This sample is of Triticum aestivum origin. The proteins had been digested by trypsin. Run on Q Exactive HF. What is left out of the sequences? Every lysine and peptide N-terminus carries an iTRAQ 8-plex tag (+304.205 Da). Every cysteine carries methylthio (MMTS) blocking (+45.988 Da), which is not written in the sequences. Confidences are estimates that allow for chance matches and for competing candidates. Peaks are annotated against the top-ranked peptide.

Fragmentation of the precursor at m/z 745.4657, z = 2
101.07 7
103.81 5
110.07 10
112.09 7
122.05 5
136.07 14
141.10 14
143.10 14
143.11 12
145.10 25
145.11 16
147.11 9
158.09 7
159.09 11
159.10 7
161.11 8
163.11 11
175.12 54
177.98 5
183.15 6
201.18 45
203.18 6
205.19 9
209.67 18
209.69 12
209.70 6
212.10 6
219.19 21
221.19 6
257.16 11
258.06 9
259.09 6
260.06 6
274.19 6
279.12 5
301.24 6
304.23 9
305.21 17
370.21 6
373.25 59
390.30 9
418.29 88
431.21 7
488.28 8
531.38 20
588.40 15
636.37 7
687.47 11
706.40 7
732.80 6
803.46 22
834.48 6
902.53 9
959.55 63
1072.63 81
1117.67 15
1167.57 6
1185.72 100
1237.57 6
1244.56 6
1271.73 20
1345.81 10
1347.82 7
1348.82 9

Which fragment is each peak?
418.29 [b1], 1072.63 [y10], 959.55 [y9], 373.25 [y3], 175.12 [y1], 803.46 [y7], 531.38 [b2], 1117.67 [b8], 588.40 [b3], 257.16 [y2-NH3], 687.47 [b4], 390.30 [a1], 902.53 [y8], 488.28 [y4], 112.09 [immonium R-NH3], 158.09 [y1-NH3], 431.21 [TTLD internal], 274.19 [y2]

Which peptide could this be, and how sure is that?
LLGVTTLDVVR 99%

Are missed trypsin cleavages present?
Missed cleavages: none.